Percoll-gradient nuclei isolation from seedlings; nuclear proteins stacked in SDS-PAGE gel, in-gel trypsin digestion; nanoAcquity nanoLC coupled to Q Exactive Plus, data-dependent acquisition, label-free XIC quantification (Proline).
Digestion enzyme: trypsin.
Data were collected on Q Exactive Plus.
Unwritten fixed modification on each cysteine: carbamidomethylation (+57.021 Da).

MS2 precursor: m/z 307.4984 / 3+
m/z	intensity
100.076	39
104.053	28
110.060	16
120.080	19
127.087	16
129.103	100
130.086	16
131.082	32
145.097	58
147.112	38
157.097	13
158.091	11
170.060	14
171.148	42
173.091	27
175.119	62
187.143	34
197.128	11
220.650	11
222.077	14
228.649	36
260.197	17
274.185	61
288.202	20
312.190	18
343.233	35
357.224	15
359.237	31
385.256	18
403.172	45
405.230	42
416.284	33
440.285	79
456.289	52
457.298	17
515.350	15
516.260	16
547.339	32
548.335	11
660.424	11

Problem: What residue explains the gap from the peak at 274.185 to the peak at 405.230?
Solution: The step is 131.045; methionine (M) has residue mass 131.040 and matches it.

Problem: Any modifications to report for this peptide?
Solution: No, there is none to report.

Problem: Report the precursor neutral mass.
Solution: From (m/z − 1.00728) × 3 we get 919.473 Da.

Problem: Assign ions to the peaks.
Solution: 175.119 y1 +R; 274.185 y2 +V; 405.230 y3 +M; 403.172 b3 +MRD; 516.260 b4 +I; 158.091 y1-NH3; 104.053 Imm-M

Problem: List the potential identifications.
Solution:
  MRDIMVR (0.99)

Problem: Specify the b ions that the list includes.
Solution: b3 and b4.

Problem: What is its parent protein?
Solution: Small ribosomal subunit protein eS1z (RPS3AA, Q9CAV0), residues 168 to 174; it is shared, with other genes numbering 1.

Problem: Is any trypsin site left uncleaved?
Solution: 1, located after R2.

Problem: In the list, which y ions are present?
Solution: y1, y2 and y3.